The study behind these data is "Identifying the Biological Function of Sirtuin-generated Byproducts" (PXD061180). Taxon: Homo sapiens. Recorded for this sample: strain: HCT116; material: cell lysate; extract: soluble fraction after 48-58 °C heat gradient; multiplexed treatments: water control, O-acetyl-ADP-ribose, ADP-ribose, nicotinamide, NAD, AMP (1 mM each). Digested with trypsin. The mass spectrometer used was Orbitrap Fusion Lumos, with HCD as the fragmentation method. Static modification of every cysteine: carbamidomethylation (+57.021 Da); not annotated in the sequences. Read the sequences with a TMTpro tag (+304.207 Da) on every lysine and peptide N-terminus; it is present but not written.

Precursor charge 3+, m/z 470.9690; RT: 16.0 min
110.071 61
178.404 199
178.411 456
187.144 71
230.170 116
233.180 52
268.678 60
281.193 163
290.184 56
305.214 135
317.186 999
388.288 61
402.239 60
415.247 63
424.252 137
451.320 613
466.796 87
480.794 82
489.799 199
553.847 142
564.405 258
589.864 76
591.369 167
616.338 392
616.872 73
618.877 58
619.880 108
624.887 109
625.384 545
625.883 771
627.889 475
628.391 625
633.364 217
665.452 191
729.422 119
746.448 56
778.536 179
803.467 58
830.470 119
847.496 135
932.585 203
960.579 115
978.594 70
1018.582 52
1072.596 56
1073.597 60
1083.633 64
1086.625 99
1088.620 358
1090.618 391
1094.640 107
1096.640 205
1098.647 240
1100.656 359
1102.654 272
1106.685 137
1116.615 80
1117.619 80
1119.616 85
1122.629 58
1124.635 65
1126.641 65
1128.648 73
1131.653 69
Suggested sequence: RGDITIK (probable, 95%)
Elemental formula: C50[13C]14H113N13[15N]4O17
Theoretical neutral mass: 1409.8851 Da
Intensity explained: 34%
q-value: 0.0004
Source protein: Lipase member H (LIPH, Q8WWY8)
Protein's organism: Homo sapiens
Neutral mass: 1409.885 Da
Residues the ladder does not order: R1-D3
Fragment ions: 451.320 y1; 564.405 y2; 665.452 y3; 778.536 y4; 633.364 b3; 317.186 b3(2+); 746.448 b4; 847.496 b5; 424.252 b5(2+); 960.579 b6; 480.794 b6(2+); 616.338 b3-NH3; 729.422 b4-NH3; 830.470 b5-NH3; 415.247 b5-H2O(2+); 932.585 a6; 305.214 intact tag